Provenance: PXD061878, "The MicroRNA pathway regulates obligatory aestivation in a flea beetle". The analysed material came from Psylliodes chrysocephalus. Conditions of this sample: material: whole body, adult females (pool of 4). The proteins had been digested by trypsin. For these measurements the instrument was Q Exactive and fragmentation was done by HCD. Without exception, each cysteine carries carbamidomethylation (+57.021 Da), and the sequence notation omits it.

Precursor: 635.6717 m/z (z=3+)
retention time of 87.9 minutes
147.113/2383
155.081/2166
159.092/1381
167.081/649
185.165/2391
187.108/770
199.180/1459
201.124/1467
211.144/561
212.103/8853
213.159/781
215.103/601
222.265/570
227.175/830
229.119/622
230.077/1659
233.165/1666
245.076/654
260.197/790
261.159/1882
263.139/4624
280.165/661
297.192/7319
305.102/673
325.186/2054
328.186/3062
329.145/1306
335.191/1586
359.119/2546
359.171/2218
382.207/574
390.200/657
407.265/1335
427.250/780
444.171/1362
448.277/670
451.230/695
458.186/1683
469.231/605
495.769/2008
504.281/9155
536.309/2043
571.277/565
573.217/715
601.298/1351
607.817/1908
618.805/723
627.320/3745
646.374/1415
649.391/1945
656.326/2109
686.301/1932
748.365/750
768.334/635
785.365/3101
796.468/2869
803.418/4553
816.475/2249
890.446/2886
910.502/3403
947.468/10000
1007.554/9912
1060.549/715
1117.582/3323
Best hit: VLDVNDEIPNFLEFLK 99%
Modified residues: none; Monoisotopic mass: 1903.9931 Da; Precursor mass error: +0.1 ppm; Bond coverage: 13 of 15; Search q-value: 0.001; Source protein: DE-cadherin (PSYICH_LOCUS4514, A0A9P0GA18); Protein positions: 377-392; Neutral mass: 1903.993 Da; Order not shown by the fragments: V1-L2, N5-D6
Identified fragments: 147.113 is y1, 185.165 is a2, 213.159 is b2, 260.197 is y2, 325.186 is int(IPN), 328.186 is b3, 329.145 is int(DVN), 359.119 is int(NDE), 359.171 is int(PNF), 390.200 is int(FLE), 407.265 is y3, 427.250 is b4, 444.171 is int(DVND), 458.186 is int(VNDE), 495.769 is y8-17^2+, 504.281 is y8^2+, 536.309 is y4, 601.298 is int(PNFLE), 649.391 is y5, 656.326 is b6, 748.365 is int(PNFLEF), 768.334 is b7-17, 785.365 is b7, 796.468 is y6, 910.502 is y7, 1007.554 is y8